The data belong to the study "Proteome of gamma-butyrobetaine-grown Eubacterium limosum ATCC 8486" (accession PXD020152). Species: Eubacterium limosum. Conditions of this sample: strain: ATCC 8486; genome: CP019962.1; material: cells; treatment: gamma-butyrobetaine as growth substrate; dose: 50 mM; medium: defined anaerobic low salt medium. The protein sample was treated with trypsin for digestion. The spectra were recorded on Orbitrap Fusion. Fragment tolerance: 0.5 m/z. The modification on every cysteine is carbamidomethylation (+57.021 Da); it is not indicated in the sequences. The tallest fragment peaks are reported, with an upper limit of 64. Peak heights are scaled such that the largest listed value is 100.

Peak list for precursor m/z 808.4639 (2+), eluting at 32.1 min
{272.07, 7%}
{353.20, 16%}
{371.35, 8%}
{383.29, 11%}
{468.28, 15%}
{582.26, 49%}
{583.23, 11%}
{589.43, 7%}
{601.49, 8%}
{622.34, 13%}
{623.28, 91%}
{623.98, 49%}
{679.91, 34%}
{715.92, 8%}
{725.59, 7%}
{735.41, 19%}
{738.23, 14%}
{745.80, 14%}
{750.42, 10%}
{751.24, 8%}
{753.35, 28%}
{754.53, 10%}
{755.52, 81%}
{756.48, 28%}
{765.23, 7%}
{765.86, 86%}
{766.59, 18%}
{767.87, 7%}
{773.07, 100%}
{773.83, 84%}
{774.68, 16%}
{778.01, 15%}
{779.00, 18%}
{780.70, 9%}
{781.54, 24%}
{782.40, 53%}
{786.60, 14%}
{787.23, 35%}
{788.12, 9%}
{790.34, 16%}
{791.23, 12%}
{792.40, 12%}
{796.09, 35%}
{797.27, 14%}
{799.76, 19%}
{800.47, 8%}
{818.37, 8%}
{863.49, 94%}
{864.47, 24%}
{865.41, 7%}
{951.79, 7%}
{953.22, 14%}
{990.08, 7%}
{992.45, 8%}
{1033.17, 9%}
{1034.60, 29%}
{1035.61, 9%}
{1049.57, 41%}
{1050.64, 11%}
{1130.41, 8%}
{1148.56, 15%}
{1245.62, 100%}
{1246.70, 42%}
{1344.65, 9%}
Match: GLSLPVGEPAINPVPR
Conf.: very strong
Formula: C73H122N20O21
Calculated mass: 1614.9093 Da
Precursor error: +2.4 ppm
Backbone bonds with an ion: 7 of 15
Protein: Cobalt-precorrin-5B C(1)-methyltransferase (cbiD, A0ABT5UQF6)
Protein's organism: Eubacterium limosum
Order not shown by the fragments: G1-S3, P5-V6, P9-I11, N12-V14, P15-R16
Peak identities: y2 272.07, b4-H2O or y3-H2O 353.20, y4 or b5 468.28, y5 582.26, y5 13C 583.23, y12++ 623.28, y13++ 679.91, b8-H2O 735.41, b8 753.35, b8 13C 754.53, y8 863.49, y8 13C 864.47, y9 992.45, b11 1034.60, b11 13C 1035.61, y10 1049.57, y10 13C 1050.64, y11 or b12 1148.56, y12 1245.62, y12 13C 1246.70, b14 1344.65